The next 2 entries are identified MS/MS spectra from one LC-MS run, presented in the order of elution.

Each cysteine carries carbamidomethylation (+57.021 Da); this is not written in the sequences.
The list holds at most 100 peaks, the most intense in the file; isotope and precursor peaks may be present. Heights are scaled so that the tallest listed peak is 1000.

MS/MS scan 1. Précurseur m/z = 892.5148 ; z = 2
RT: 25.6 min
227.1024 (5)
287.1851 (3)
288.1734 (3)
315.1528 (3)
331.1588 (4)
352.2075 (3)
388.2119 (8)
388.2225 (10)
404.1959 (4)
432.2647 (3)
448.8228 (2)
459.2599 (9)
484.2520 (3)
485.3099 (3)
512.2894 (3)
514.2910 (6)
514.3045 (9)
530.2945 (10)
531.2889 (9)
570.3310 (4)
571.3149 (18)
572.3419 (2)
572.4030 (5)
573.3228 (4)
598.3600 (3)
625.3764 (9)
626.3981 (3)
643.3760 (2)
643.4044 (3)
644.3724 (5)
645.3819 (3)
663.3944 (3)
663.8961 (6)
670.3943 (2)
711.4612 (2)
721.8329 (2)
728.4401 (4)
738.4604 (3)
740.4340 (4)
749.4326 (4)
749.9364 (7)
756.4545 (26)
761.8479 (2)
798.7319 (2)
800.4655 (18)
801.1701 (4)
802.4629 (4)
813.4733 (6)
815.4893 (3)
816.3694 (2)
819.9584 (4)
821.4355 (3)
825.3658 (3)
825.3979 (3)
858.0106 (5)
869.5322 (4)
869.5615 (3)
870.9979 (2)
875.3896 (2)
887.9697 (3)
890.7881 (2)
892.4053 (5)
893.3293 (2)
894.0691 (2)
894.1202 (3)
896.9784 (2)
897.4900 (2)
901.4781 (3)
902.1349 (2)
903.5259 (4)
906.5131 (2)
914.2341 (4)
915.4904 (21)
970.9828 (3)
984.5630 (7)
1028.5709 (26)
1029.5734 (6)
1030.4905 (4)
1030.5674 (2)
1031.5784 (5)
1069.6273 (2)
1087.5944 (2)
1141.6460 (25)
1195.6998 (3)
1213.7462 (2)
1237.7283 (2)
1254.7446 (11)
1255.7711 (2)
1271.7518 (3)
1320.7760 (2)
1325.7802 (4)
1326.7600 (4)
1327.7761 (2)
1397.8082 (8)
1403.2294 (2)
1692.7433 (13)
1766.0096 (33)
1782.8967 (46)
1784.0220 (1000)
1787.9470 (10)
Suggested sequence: TGKTAAILLDTKGPEIR
Confidence: 90%
Matched intensity: 79% | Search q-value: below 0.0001 | From protein: Pyruvate kinase I (pykF, P0AD62) | Organism: Escherichia coli | Measured neutral mass: 1783.015 Da
Annotation: p 1784.02; b8 756.45; y9 1028.57; y10 1141.65; y8 915.49; y5 571.31; y7 800.47; y11 1254.74; b6 530.29; b4 388.22; b5 459.26; b7-18 625.38; y14^2+i 749.94; b10 984.56; y4 514.29; y15^2 813.47; y9+i 1029.57; y12 1325.78; y14-18^2 740.43; y14^2 749.43; b9 869.53; b8-18 738.46; b12-18 1195.70; b12-18^2 598.36; y12^2 663.39; b6-18 512.29; y11-17 1237.73; b7 643.38

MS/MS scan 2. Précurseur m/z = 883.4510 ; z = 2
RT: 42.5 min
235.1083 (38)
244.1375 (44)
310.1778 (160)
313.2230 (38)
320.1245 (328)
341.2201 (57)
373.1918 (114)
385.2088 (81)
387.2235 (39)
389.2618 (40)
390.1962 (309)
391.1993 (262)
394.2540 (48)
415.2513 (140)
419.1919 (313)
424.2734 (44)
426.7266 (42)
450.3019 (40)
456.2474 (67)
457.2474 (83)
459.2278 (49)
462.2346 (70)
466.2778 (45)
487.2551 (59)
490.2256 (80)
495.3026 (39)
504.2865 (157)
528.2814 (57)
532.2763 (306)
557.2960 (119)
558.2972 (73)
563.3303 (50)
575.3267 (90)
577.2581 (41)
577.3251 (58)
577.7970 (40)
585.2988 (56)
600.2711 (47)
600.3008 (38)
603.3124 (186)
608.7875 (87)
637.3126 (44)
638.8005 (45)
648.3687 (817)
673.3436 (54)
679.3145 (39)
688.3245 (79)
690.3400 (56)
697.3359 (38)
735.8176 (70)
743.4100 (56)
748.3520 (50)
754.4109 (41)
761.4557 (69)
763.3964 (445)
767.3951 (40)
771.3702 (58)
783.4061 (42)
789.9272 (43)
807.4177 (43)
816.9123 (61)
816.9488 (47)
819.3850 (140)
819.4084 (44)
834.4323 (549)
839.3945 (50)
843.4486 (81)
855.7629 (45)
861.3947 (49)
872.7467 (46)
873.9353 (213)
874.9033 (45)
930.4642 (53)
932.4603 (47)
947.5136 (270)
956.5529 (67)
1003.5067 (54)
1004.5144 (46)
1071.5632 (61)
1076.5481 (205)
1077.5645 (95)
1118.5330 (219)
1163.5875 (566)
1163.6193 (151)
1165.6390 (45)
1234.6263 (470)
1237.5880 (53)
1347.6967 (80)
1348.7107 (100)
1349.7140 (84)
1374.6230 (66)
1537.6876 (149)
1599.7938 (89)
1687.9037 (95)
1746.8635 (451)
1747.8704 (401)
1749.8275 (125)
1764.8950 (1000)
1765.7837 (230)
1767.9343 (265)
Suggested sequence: FDGVLASELADPQLYK
Confidence: 99%
Matched intensity: 45% | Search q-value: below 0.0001 | From protein: Methionine--tRNA ligase (metG, Q8X7E7) | Organism: Escherichia coli | Measured neutral mass: 1764.887 Da
Annotation: y5 648.37; y10 1163.59; y7 834.43; y11 1234.63; y6 763.40; b3 320.12; b4 419.19; b5 532.28; y8 947.51; a4 391.20; b11 1118.53; y9 1076.55; b6 603.31; y2 310.18; b8 819.39; y12+i 1348.71; y12+2i 1349.71; int(DGVL) 385.21; y12 1347.70; b6-18 585.30; b7 690.34; b10 1003.51; b9 932.46; b10+i 1004.51; a2 235.11

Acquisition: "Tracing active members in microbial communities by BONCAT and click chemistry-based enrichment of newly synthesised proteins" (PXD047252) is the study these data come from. Organisms in this study: Saccharomyces cerevisiae and Escherichia coli str. K-12 substr. W3110. Recorded for this sample: extract: newly synthesised protein eluate (amino acid-blocked streptavidin beads). Protein cleavage by trypsin. The instrument in this experiment was Bruker Daltonics timsTOF series.